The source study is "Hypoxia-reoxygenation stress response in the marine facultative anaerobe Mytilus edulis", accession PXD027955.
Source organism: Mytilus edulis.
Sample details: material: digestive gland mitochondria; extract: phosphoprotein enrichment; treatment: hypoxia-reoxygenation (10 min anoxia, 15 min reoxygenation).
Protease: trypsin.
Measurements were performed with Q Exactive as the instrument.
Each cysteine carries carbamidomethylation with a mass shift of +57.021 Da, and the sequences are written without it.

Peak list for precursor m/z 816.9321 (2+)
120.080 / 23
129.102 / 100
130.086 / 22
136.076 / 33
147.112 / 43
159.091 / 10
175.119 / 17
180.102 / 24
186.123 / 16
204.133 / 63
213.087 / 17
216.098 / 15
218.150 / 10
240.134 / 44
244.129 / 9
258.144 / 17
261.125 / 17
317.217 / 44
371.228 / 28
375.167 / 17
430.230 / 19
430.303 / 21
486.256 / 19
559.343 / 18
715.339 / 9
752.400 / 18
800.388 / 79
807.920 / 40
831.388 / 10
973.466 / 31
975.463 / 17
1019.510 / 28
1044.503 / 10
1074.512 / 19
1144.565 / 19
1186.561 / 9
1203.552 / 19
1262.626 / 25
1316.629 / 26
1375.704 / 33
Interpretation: EKLDKDDMVELLGK
Match confidence: very high
Not ruled out: none in contention
Molecular formula: C70H121N17O25S
Monoisotopic mass: 1631.8440 Da
Precursor mass error: +3.4 ppm
Explained intensity: 63%
Bond coverage: 10 of 13
Protein match: AFG3 (MEDL_41289, A0A8S3TCP5)
Protein positions: 52-65
Order not fixed by the main ion series: D6-V9
Marked peaks:
120.080 / 23 "?"
129.102 / 100 "y1-H2O"
130.086 / 22 "y1-NH3"
136.076 / 33 "?"
147.112 / 43 "y1"
159.091 / 10 "?"
175.119 / 17 "?"
180.102 / 24 "?"
186.123 / 16 "y2-H2O"
204.133 / 63 "y2"
213.087 / 17 "?"
216.098 / 15 "?"
218.150 / 10 "?"
240.134 / 44 "b2-H2O"
244.129 / 9 "internal-DK"
258.144 / 17 "b2"
261.125 / 17 "?"
317.217 / 44 "y3"
371.228 / 28 "b3"
375.167 / 17 "?"
430.230 / 19 "?"
430.303 / 21 "y4"
486.256 / 19 "b4"
559.343 / 18 "y5"
715.339 / 9 "?"
752.400 / 18 "y13^2+"
800.388 / 79 "?"
807.920 / 40 "precursor-H2O^2+"
831.388 / 10 "?"
973.466 / 31 "?"
975.463 / 17 "?"
1019.510 / 28 "y9"
1044.503 / 10 "?"
1074.512 / 19 "b9"
1144.565 / 19 "?"
1186.561 / 9 "?"
1203.552 / 19 "b10"
1262.626 / 25 "y11"
1316.629 / 26 "b11"
1375.704 / 33 "y12"